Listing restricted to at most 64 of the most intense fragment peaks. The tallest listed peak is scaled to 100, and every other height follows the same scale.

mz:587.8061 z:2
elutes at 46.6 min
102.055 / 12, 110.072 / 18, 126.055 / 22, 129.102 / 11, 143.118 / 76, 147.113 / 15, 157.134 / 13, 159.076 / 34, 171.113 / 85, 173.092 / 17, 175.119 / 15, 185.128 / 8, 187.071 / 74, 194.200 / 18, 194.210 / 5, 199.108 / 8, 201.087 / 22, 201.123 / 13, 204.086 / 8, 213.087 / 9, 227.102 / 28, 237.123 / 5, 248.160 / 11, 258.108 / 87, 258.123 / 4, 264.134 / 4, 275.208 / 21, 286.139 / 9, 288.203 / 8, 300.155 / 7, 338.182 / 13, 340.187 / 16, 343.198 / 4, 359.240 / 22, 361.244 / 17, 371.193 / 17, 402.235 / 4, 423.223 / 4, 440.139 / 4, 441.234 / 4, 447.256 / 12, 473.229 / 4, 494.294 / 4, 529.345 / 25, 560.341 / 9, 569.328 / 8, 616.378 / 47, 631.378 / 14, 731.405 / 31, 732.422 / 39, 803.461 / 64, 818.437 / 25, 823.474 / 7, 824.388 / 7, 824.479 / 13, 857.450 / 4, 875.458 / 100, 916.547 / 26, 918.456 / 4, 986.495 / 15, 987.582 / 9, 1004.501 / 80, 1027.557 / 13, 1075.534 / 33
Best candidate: VAEGSDSGLALR
Estimated probability: 99%
Molecular formula: C48H83N15O19 | Calculated monoisotopic mass: 1173.5990 Da | Mass error: -1.1 ppm | Intensity explained: 62% | Bonds covered: 10 of 11 | Species: Homo sapiens | Neutral mass: 1173.598 Da
Peak assignments: y1 at 175.12, y2 at 288.20, y3 at 359.24, y5 at 529.35, y6 at 616.38, y7 at 731.41, y8 at 818.44, y9 at 875.46, y10 at 1004.50, y11 at 1075.53, b2 at 171.11, b3 at 300.16, y9-H2O at 857.45, y10-H2O at 986.50, a2 at 143.12, LA-CO internal at 157.13, EG-CO internal at 159.08, AE-CO internal at 173.09, LA internal at 185.13, EG internal at 187.07, AE internal at 201.09, AEG internal at 258.11, immonium E at 102.06

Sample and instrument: The sample was sourced from Homo sapiens. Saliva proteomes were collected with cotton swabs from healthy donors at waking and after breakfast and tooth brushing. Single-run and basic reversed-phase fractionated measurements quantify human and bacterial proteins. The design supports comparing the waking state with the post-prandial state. Experimental condition: material: saliva; clinical group: healthy; fraction: 7. Tandem mass spectra were obtained by HCD.